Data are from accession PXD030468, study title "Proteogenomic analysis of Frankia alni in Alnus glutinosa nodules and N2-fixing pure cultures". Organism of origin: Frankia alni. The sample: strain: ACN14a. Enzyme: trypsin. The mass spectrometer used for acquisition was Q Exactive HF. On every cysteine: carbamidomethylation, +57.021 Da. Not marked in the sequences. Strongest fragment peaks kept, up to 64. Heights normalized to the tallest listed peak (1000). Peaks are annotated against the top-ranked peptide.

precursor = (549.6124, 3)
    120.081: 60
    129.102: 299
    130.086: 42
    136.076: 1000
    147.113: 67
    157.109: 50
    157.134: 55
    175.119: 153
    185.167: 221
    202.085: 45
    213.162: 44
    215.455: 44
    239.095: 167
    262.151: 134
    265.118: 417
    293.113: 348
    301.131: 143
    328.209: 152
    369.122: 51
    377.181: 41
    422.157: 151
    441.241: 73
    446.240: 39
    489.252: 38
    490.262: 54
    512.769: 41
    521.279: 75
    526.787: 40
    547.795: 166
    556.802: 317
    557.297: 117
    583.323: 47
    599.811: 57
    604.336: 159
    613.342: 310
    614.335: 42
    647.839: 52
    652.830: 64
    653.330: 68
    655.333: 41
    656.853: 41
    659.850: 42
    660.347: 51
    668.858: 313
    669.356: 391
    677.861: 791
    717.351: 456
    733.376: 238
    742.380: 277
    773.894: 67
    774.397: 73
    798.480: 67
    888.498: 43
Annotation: Y immonium = 136.076; y1-H2O = 157.109; y1 = 175.119; a2 = 265.118; b2 = 293.113; y5++ = 328.209; b3 = 422.157; y9-NH3++ = 512.769; y9++ = 521.279; y10-H2O++ = 547.795; y10++ = 556.802; y11-H2O++ = 604.336; y11++ = 613.342; y12-H2O++ = 668.858; y12-NH3++ = 669.356; y12++ = 677.861; y13-H2O++ = 733.376; y13++ = 742.380
Sequences that fit:
1. YEELAAEADRARPR (firm, 99%)
Calculated mass: 1645.8172 Da
Precursor mass error: -1.1 ppm
Cleavages seen: 7 of 13
Protein match: Energy-dependent translational throttle protein EttA (ettA, Q0RPN7)
Organism: Frankia alni
Residues whose order the peaks leave open: A6-D9, R10-P13